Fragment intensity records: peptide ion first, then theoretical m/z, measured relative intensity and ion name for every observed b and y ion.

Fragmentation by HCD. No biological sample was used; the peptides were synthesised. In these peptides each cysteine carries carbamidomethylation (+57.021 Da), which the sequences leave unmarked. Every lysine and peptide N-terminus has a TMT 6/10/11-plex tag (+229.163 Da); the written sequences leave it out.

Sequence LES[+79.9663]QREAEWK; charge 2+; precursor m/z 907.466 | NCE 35
343.254	48	b1
376.276	100	y1
472.297	71	b2
524.293	11	y6++
562.355	93	y2
588.322	36	y7++
691.398	21	y3
762.435	37	y4
891.477	33	y5
1175.637	18	y7

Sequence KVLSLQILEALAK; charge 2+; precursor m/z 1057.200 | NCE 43
376.276	80	y1
447.313	54	y2
560.397	28	y3
564.381	77	b6++
587.428	100	b1
620.923	40	b7++
631.434	32	y4
677.465	18	b8++
686.497	50	b2
741.987	19	b9++
760.477	13	y5
777.505	7	b10++
799.581	36	b3
873.561	16	y6
886.613	34	b4
986.645	7	y7
999.697	20	b5
1114.703	6	y8
1127.755	46	b6
1227.787	4	y9
1240.839	18	b7
1353.923	10	b8
1482.966	9	b9
1554.003	4	b10

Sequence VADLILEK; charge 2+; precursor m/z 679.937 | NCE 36
329.239	42	b1
376.276	47	y1
400.276	19	b2
505.318	27	y2
515.303	100	b3
618.402	51	y3
628.387	48	b4
731.486	29	y4
741.471	51	b5
844.570	50	y5
854.555	25	b6
959.597	17	y6
983.597	23	b7
1030.635	48	y7

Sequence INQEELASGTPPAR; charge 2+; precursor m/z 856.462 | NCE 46
175.119	100	y1
246.156	7	y2
343.209	19	y3
343.254	65	b1
440.262	87	y4
457.297	54	b2
541.309	4	y5
585.356	40	b3
598.331	9	y6
685.363	9	y7
714.398	48	b4
756.400	8	y8
843.441	72	b5
869.484	10	y9
956.525	18	b6
998.527	6	y10
1027.562	8	b7
1114.594	3	b8
1127.569	2	y11
1171.616	2	b9
1255.628	1	y12
1369.671	2	y13

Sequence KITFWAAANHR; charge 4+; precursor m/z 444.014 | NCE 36
156.593	3	y2++
175.119	31	y1
213.614	4	y3++
249.133	6	y4++
284.651	8	y5++
294.218	10	b1++
312.178	12	y2
320.170	2	y6++
350.760	19	b2++
401.284	99	b3++
426.221	25	y3
474.818	100	b4++
497.258	47	y4
567.857	45	b5++
568.295	55	y5
587.428	3	b1
603.376	34	b6++
638.895	8	b7++
639.332	34	y6
700.512	1	b2
801.560	4	b3
825.411	3	y7
948.628	7	b4

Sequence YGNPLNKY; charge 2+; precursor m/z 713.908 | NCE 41
182.081	3	y1
393.234	31	b1
450.255	33	b2
539.339	23	y2
564.298	100	b3
623.371	2	b7++
653.382	34	y3
661.351	23	b4
766.466	9	y4
774.435	17	b5
863.519	47	y5
888.478	17	b6
977.562	3	y6
1034.583	13	y7